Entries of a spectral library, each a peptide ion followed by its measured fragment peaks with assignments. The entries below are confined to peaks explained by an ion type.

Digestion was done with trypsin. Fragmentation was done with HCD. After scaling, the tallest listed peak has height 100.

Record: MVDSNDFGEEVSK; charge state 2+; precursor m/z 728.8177
102.06	3	imm(E)
104.05	40	imm(M)
120.08	7	imm(F)
129.10	14	y1-H2O+
130.09	9	y1-NH3+
147.11	10	y1+
175.07	2	int. DS-CO
184.07	9	int. SN-H2O
187.07	3	int. GE
187.11	5	int. VS
202.08	3	int. SN
203.07	3	int. DS
203.12	100	a2+
215.10	3	int. VD
216.14	2	y2-H2O+
230.08	3	int. ND
231.12	19	b2+
234.15	16	y2+
316.11	4	int. GEE
317.11	4	int. DSN
333.21	7	y3+
346.14	10	b3+
432.14	6	int. DSND
444.25	2	y4-H2O+
462.26	8	y4+
591.30	3	y5+
648.32	18	y6+
795.39	16	y7+
910.42	10	y8+
1024.45	7	y9+
1111.49	10	y10+
1208.50	5	y11-H2O+
1209.49	5	y11-NH3+
1226.52	33	y11+
Conf.: 99%

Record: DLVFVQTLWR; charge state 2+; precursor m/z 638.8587
101.07	13	imm(Q)
120.08	96	imm(F)
158.09	8	y1-NH3+
159.09	5	imm(W)
175.12	34	y1+
187.14	24	int. TL-CO
197.13	6	int. TL-H2O
201.12	100	a2+
215.14	20	int. TL
219.15	24	int. VF-CO
228.13	11	int. VQ
229.12	93	b2+
247.14	22	int. VF
328.19	28	b3+
344.17	6	y2-NH3+
361.20	5	y2+
575.33	12	y4+
703.39	36	y5+
802.46	39	y6+
949.53	62	y7+
1048.59	13	y8+
Conf.: 99%

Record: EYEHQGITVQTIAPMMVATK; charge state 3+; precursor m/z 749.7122
201.11	10	int. PM-CO
229.10	22	int. PM
248.16	12	y2+
265.12	10	a2+
282.18	18	int. IAP
319.20	18	y3+
360.14	29	int. PMM
389.20	21	y7++
418.27	16	y4+
459.21	18	int. PMMV
470.71	20	b8-H2O++
530.25	19	int. PMMVA
549.31	17	y5+
634.80	12	b11-H2O++
680.35	12	y6+
687.27	16	b5+
744.29	16	b6+
777.40	100	y7+
839.37	13	b7-H2O+
848.44	70	y8+
857.37	27	b7+
940.42	46	b8-H2O+
958.43	25	b8+
961.53	21	y9+
969.49	29	y18-NH3++
1039.48	21	b9-H2O+
1057.50	18	b9+
1062.57	19	y10+
1268.59	15	b11-H2O+
Conf.: 99%

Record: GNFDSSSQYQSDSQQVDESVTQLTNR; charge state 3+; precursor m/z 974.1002
216.10	75	int. SQ
230.11	7	int. TQ
245.08	10	int. DE
257.13	7	int. QQ
289.16	21	y2+
344.16	12	int. SQQ
373.18	7	y3-NH3+
390.21	30	y3+
503.30	36	y4+
521.20	7	b5+
631.35	25	y5+
732.40	68	y6+
823.32	11	b8+
831.47	25	y7+
918.51	50	y8+
986.38	9	b9+
1047.54	30	y9+
1114.45	7	b10+
1144.55	13	y10-H2O+
1162.57	100	y10+
1261.64	38	y11+
1389.71	13	y12+
Conf.: 99%